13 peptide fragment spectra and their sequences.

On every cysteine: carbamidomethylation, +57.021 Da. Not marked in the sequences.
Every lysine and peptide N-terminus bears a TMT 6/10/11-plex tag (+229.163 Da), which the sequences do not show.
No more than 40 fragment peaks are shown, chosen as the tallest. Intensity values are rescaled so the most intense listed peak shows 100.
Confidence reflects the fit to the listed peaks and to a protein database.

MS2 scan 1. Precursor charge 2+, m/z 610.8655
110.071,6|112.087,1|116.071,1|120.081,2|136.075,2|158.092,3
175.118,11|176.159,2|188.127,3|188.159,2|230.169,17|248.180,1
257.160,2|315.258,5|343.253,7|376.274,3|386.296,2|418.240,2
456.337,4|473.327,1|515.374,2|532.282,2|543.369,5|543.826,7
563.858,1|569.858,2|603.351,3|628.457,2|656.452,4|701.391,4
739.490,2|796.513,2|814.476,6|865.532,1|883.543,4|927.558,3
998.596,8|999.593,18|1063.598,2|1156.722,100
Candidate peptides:
* LLSLM[Oxidation]GSVR	99%
Annotated peaks:
- 112.087: imm. R-NH3
- 158.092: y1-NH3
- 175.118: y1
- 230.169: whole tag
- 257.160: y2-NH3
- 315.258: a1
- 343.253: b1
- 418.240: y4
- 456.337: b2
- 515.374: a3
- 543.369: b3
- 628.457: a4
- 656.452: b4
- 701.391: y7-CH4SO
- 739.490: b5-CH4SO
- 796.513: b6-CH4SO
- 814.476: y8-CH4SO
- 883.543: b7-CH4SO

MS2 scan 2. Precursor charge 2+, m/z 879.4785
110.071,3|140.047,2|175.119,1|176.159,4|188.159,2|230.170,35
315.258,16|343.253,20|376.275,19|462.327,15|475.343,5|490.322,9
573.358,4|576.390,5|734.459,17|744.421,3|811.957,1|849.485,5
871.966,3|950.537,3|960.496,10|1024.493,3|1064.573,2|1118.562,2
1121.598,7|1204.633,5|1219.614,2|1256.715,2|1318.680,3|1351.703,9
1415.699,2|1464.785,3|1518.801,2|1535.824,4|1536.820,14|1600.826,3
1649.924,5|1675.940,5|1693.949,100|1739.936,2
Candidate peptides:
* IFM[Oxidation]GNTDGTTVK	99%
Annotated peaks:
- 230.170: whole tag
- 315.258: a1
- 343.253: b1
- 376.275: y1
- 462.327: a2
- 475.343: y2
- 490.322: b2
- 573.358: b3-CH4SO
- 576.390: y3
- 734.459: y5
- 744.421: b5-CH4SO
- 849.485: y6
- 950.537: y7
- 960.496: b7-CH4SO
- 1024.493: b7
- 1064.573: y8
- 1118.562: b9-CH4SO
- 1121.598: y9
- 1204.633: y10-CH4SO
- 1219.614: b10-CH4SO
- 1318.680: b11-CH4SO
- 1351.703: y11-CH4SO
- 1415.699: y11

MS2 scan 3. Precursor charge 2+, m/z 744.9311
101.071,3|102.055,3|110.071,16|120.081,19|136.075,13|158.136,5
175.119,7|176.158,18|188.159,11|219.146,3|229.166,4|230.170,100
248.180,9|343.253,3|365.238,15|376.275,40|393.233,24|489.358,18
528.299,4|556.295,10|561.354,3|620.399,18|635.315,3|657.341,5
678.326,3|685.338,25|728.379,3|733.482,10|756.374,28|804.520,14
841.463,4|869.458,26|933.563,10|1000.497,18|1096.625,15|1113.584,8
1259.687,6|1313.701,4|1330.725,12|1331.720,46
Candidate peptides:
* YYEALMLK	99%
Annotated peaks:
- 102.055: imm. E
- 136.075: imm. Y
- 230.170: whole tag
- 365.238: a1
- 376.275: y1
- 393.233: b1
- 489.358: y2
- 528.299: a2
- 556.295: b2
- 620.399: y3
- 657.341: a3
- 685.338: b3
- 728.379: a4
- 733.482: y4
- 756.374: b4
- 804.520: y5
- 841.463: a5
- 869.458: b5
- 933.563: y6
- 1000.497: b6
- 1096.625: y7
- 1113.584: b7

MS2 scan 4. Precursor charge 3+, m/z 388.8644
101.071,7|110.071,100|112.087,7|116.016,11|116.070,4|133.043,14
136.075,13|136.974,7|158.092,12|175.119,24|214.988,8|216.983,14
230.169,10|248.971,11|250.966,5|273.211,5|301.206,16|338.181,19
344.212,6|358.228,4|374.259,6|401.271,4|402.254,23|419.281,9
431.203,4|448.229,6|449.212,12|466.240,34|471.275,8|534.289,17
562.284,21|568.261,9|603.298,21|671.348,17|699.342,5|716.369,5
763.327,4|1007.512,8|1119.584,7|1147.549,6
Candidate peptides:
* ATCHQYR	99%
Annotated peaks:
- 101.071: imm. Q
- 110.071: imm. H
- 112.087: imm. R-NH3
- 133.043: imm. C(cam)
- 136.075: imm. Y
- 158.092: y1-NH3
- 175.119: y1
- 230.169: whole tag
- 273.211: a1
- 301.206: b1
- 338.181: y2
- 374.259: a2
- 402.254: b2
- 448.229: y3-H2O
- 449.212: y3-NH3
- 466.240: y3
- 534.289: a3
- 562.284: b3
- 603.298: y4
- 671.348: a4
- 699.342: b4
- 763.327: y5

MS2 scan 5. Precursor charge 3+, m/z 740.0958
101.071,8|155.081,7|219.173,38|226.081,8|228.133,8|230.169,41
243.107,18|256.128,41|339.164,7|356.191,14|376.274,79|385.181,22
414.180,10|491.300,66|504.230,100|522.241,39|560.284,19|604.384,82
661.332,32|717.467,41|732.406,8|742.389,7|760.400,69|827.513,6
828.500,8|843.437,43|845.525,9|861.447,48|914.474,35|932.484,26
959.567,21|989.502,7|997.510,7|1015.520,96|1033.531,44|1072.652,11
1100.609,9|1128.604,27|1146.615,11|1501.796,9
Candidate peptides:
* NTDTVTATILNQLLDK	99%
Annotated peaks:
- 101.071: imm. Q
- 228.133: internal LN
- 230.169: whole tag
- 243.107: internal NQ
- 356.191: internal LNQ
- 376.274: y1
- 491.300: y2
- 560.284: b3
- 604.384: y3
- 661.332: b4
- 717.467: y4
- 732.406: a5
- 742.389: b5-H2O
- 760.400: b5
- 827.513: y5-H2O
- 828.500: y5-NH3
- 843.437: b6-H2O
- 845.525: y5
- 861.447: b6
- 914.474: b7-H2O
- 932.484: b7
- 959.567: y6
- 1015.520: b8-H2O
- 1033.531: b8
- 1072.652: y7
- 1128.604: b9-H2O
- 1146.615: b9
- 1501.796: b12

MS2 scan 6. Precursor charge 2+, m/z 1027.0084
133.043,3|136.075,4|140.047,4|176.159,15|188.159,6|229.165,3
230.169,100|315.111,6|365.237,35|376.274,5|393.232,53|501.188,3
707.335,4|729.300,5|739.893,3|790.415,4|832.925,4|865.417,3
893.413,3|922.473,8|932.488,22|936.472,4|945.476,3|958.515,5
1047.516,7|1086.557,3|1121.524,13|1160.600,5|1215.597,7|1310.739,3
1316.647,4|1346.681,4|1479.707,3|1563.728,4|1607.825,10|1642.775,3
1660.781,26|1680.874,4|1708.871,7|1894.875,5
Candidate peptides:
* YPGCWLDKETYY	99%
Annotated peaks:
- 133.043: imm. C(cam)
- 136.075: imm. Y
- 230.169: whole tag
- 315.111: internal PGC
- 365.237: a1
- 393.232: b1
- 501.188: internal PGCW
- 707.335: b4
- 729.300: internal PGCWLD
- 739.893: b8^2
- 865.417: a5
- 893.413: b5
- 932.488: y5
- 936.472: b11^2
- 1047.516: y6
- 1121.524: b7
- 1160.600: y7
- 1346.681: y8
- 1563.728: y10
- 1607.825: b9
- 1642.775: y11-H2O
- 1660.781: y11
- 1680.874: a10
- 1708.871: b10

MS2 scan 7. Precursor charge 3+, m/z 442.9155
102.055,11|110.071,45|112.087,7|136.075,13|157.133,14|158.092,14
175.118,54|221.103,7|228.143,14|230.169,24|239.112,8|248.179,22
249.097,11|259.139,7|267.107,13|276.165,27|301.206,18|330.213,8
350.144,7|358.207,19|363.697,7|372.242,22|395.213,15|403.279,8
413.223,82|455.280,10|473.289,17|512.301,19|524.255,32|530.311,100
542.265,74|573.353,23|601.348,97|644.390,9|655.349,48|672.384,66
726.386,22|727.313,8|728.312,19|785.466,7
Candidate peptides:
* AATGAALEHTR	99%
Annotated peaks:
- 102.055: imm. E
- 110.071: imm. H
- 112.087: imm. R-NH3
- 158.092: y1-NH3
- 175.118: y1
- 221.103: internal HT-H2O
- 230.169: whole tag
- 239.112: internal HT
- 249.097: internal EH-H2O
- 259.139: y2-NH3
- 267.107: internal EH
- 276.165: y2
- 301.206: b1
- 363.697: y6^2
- 372.242: b2
- 395.213: y3-H2O
- 413.223: y3
- 455.280: b3-H2O
- 473.289: b3
- 512.301: b4-H2O
- 524.255: y4-H2O
- 530.311: b4
- 542.265: y4
- 573.353: a5
- 601.348: b5
- 644.390: a6
- 655.349: y5
- 672.384: b6
- 726.386: y6
- 785.466: b7

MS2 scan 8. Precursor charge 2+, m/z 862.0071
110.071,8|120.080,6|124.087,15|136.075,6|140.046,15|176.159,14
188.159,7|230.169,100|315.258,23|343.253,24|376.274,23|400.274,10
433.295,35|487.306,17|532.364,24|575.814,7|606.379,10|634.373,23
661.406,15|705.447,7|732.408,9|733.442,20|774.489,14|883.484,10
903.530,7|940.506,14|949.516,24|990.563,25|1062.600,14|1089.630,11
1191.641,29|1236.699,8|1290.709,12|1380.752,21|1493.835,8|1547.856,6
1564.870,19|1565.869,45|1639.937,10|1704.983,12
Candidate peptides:
* IGSFVSELEVGK	99%
Annotated peaks:
- 120.080: imm. F
- 230.169: whole tag
- 315.258: a1
- 343.253: b1
- 376.274: y1
- 400.274: b2
- 433.295: y2
- 487.306: b3
- 532.364: y3
- 606.379: a4
- 634.373: b4
- 661.406: y4
- 705.447: a5
- 733.442: b5
- 774.489: y5
- 903.530: y6
- 949.516: b7
- 990.563: y7
- 1062.600: b8
- 1089.630: y8
- 1191.641: b9
- 1236.699: y9
- 1290.709: b10
- 1380.752: y11

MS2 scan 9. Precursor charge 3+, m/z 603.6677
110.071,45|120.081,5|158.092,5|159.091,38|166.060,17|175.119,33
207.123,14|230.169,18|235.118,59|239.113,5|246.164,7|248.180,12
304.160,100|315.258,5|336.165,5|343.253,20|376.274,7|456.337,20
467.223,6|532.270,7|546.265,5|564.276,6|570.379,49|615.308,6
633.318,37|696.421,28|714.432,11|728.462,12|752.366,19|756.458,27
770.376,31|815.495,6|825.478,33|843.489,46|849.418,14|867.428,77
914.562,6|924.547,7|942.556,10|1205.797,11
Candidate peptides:
* LINWSVPHTIDER	99%
Annotated peaks:
- 110.071: imm. H
- 158.092: y1-NH3
- 159.091: imm. W
- 175.119: y1
- 207.123: internal PH-CO
- 230.169: whole tag
- 235.118: internal PH
- 239.113: internal HT
- 304.160: y2
- 315.258: a1
- 336.165: internal PHT
- 343.253: b1
- 456.337: b2
- 467.223: internal HTID
- 532.270: y4
- 564.276: internal PHTID
- 570.379: b3
- 615.308: y5-H2O
- 633.318: y5
- 728.462: a4
- 752.366: y6-H2O
- 756.458: b4
- 770.376: y6
- 815.495: a5
- 825.478: b5-H2O
- 843.489: b5
- 849.418: y7-H2O
- 867.428: y7
- 914.562: a6
- 924.547: b6-H2O
- 942.556: b6

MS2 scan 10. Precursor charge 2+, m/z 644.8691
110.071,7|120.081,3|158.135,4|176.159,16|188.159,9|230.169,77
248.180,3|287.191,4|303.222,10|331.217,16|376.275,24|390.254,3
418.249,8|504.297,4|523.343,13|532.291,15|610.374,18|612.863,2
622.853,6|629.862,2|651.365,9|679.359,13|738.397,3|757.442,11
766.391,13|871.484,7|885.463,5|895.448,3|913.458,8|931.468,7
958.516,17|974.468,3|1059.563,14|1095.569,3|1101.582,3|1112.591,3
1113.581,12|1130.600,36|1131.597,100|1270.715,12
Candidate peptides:
* TSNFSFK	99%
Annotated peaks:
- 120.081: imm. F
- 230.169: whole tag
- 303.222: a1
- 331.217: b1
- 376.275: y1
- 390.254: a2
- 418.249: b2
- 504.297: a3
- 523.343: y2
- 532.291: b3
- 610.374: y3
- 651.365: a4
- 679.359: b4
- 738.397: a5
- 757.442: y4
- 766.391: b5
- 871.484: y5
- 885.463: a6
- 895.448: b6-H2O
- 913.458: b6
- 958.516: y6

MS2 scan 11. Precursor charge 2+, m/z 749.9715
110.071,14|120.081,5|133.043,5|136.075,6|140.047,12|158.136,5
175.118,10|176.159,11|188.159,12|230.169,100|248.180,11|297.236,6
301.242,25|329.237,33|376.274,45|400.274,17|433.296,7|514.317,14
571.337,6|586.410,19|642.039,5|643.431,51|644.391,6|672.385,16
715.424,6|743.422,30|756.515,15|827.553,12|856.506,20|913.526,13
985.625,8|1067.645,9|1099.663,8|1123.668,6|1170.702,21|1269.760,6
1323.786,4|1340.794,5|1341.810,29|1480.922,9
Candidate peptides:
* VANGTAIGPLK	99%
Annotated peaks:
- 230.169: whole tag
- 301.242: a1
- 329.237: b1
- 376.274: y1
- 400.274: b2
- 514.317: b3
- 571.337: b4
- 586.410: y3
- 643.431: y4
- 644.391: a5
- 672.385: b5
- 715.424: a6
- 743.422: b6
- 756.515: y5
- 827.553: y6
- 856.506: b7
- 913.526: b8
- 985.625: y8
- 1099.663: y9
- 1123.668: b10
- 1170.702: y10

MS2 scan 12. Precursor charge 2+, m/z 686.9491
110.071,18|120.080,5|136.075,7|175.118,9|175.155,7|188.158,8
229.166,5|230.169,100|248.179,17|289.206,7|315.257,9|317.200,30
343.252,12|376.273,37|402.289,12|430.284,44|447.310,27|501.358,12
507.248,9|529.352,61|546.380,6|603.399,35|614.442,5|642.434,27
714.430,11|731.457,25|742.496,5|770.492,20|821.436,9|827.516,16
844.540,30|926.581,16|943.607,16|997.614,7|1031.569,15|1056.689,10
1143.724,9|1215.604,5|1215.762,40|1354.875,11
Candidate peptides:
* SLVIQGVAK	99%
Annotated peaks:
- 230.169: whole tag
- 289.206: a1
- 317.200: b1
- 376.273: y1
- 402.289: a2
- 430.284: b2
- 447.310: y2
- 501.358: a3
- 529.352: b3
- 546.380: y3
- 603.399: y4
- 614.442: a4
- 642.434: b4
- 714.430: y5-NH3
- 731.457: y5
- 742.496: a5
- 770.492: b5
- 827.516: b6
- 844.540: y6
- 926.581: b7
- 943.607: y7
- 997.614: b8
- 1056.689: y8

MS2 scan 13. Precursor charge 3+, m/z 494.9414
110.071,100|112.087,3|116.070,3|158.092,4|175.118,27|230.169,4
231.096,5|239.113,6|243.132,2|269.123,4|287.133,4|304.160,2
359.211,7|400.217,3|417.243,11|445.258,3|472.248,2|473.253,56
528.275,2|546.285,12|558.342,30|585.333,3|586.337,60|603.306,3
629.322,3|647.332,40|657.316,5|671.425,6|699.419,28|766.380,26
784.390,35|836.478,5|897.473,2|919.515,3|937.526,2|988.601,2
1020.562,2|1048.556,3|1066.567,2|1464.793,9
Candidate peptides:
* ENLIHTEIER	99%
Annotated peaks:
- 110.071: imm. H
- 112.087: imm. R-NH3
- 158.092: y1-NH3
- 175.118: y1
- 230.169: whole tag
- 231.096: internal TE
- 239.113: internal HT
- 243.132: internal EI
- 287.133: y2-NH3
- 304.160: y2
- 359.211: b1
- 400.217: y3-NH3
- 417.243: y3
- 445.258: a2
- 473.253: b2
- 528.275: y4-H2O
- 546.285: y4
- 558.342: a3
- 586.337: b3
- 629.322: y5-H2O
- 647.332: y5
- 671.425: a4
- 699.419: b4
- 766.380: y6-H2O
- 784.390: y6
- 836.478: b5
- 897.473: y7
- 919.515: b6-H2O
- 937.526: b6
- 1048.556: b7-H2O
- 1066.567: b7

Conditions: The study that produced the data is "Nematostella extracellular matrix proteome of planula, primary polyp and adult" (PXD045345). The sample was prepared from Nematostella vectensis. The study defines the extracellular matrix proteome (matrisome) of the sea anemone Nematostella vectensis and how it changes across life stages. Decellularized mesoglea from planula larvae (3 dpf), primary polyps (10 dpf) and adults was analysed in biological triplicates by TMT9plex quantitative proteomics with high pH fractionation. The proteins underwent trypsin digestion. Acquisition instrument: Q Exactive.